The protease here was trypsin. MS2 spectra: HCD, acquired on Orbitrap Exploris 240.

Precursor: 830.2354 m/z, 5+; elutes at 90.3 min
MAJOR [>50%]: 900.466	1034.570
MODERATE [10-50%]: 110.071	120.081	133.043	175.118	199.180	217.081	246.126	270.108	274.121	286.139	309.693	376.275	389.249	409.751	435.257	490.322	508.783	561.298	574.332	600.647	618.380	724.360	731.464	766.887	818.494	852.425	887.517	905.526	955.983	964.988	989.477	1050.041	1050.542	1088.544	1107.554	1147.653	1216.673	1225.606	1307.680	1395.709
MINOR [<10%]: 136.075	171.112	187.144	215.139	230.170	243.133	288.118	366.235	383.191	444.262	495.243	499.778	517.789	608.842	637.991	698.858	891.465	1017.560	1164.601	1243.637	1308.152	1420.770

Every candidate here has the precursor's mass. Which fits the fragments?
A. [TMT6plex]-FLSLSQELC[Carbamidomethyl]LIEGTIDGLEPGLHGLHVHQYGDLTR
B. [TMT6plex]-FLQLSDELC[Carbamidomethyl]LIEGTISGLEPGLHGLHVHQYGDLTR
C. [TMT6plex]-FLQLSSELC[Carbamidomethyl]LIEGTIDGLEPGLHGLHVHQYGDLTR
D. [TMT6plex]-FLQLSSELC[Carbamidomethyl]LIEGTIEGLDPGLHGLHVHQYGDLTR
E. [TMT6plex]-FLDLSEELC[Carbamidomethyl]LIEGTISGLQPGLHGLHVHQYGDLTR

Best fit: C

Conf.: 0.99
Peak labels: 175.118 [y1+] | 389.249 [y3+] | 561.298 [y5+] | 724.360 [y6+] | 852.425 [y7+] | 989.477 [y8+] | 495.243 [y8++] | 1088.544 [y9+] | 1225.606 [y10+] | 1395.709 [y12+] | 766.887 [y13++] | 900.466 [y16++] | 600.647 [y16+++] | 964.988 [y17++] | 1050.041 [y19++] | 1107.554 [y20++] | 490.322 [b2+] | 618.380 [b3+] | 731.464 [b4+] | 818.494 [b5+] | 905.526 [b6+] | 1034.570 [b7+] | 1147.653 [b8+] | 1307.680 [b9+] | 1420.770 [b10+] | 891.465 [y16-H2O++] | 955.983 [y17-H2O++] | 887.517 [b6-H2O+] | 171.112 [GL internal] | 187.144 [TI-CO internal] | 215.139 [TI internal] | 217.081 [SE internal] | 243.133 [EL internal] | 246.126 [LC[Carbamidomethyl]-CO internal] | 270.108 [EGT-H2O internal] | 274.121 [LC[Carbamidomethyl] internal] | 286.139 [IDG internal] | 288.118 [EGT internal] | 110.071 [imm H] | 120.081 [imm F] | 133.043 [imm C(cam)] | 136.075 [imm Y] | 230.170 [cleaved tag] | 1050.542 [y19++ isotope]